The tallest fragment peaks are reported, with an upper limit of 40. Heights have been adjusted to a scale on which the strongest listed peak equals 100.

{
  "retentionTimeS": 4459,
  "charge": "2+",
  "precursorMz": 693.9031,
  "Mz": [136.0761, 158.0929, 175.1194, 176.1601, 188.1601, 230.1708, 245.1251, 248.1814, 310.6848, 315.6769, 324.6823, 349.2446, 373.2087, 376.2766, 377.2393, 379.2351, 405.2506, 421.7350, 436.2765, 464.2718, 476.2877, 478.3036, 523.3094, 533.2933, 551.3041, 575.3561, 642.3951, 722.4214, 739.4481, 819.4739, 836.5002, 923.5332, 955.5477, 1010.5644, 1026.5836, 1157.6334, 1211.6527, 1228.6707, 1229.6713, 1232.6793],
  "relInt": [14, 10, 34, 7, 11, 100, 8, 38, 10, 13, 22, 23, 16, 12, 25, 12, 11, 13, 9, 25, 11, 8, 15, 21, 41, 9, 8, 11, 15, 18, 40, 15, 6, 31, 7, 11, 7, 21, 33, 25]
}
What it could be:
1) (tmt)-FSSPPPLAVSR, probability 99%
Modified residues: a TMT 6/10/11-plex tag on the N-terminus
Molecular formula: C61[13C]4H104N15[15N]O17
Calculated mass: 1385.7870 Da
Matched intensity: 67%
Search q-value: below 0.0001
Precursor neutral mass: 1385.792 Da
Order not shown by the fragments: P6-L7, V9-S10
Ion assignments: 158.0929: y1-NH3, 175.1194: y1, 230.1708: intact tag, 245.1251: y2-NH3, 349.2446: a1, 377.2393: b1, 379.2351: int(PPLA), 405.2506: int(PPPL), 436.2765: a2, 464.2718: b2, 476.2877: int(PPPLA), 478.3036: int(PPLAV), 523.3094: a3, 533.2933: b3-H2O, 551.3041: b3, 575.3561: int(PPPLAV), 642.3951: y6, 722.4214: y7-NH3, 739.4481: y7, 819.4739: y8-NH3, 836.5002: y8, 923.5332: y9, 955.5477: b7, 1010.5644: y10, 1026.5836: b8

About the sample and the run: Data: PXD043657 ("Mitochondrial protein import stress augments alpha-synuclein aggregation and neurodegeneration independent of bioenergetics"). Origin (species): Mus musculus. The sample: material: spinal cord, Triton X-100 insoluble fraction; extract: 0.5% Triton X-100 insoluble fraction. Digested with trypsin. Mass spectrometer used: Orbitrap Fusion Lumos.